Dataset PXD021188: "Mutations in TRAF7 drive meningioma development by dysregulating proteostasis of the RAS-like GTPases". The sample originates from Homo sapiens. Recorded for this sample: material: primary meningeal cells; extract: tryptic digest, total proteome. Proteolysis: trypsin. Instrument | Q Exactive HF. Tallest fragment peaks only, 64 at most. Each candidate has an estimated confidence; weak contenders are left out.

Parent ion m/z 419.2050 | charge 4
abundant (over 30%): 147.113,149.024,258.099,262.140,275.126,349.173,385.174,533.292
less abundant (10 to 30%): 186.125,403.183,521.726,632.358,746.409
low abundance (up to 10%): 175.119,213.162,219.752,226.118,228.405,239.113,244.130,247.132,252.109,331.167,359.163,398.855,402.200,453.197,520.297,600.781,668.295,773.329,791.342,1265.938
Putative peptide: HHQASETHNVIASDK, probability 99%
Mods: none | Molecular formula: C69H108N24O25 | Calculated mass: 1672.7917 Da | Error: -0.5 ppm | Matched intensity: 70% | Protein's organism: Homo sapiens | Measured neutral mass: 1672.791 Da | Residues whose order the peaks leave open: A4-T7, I11-A12
Ions assigned: y1 = 147.113, y2 = 262.140, y3 = 349.173, y5 = 533.292, y6 = 632.358, y7 = 746.409, b2 = 275.126, b3 = 403.183, b7 = 791.342, b9++ = 521.726, y2-H2O = 244.130, y3-H2O = 331.167, y4-H2O = 402.200, b3-H2O = 385.174, b7-H2O = 773.329, a2 = 247.132, internal VI = 213.162, internal TH = 239.113, internal HN = 252.109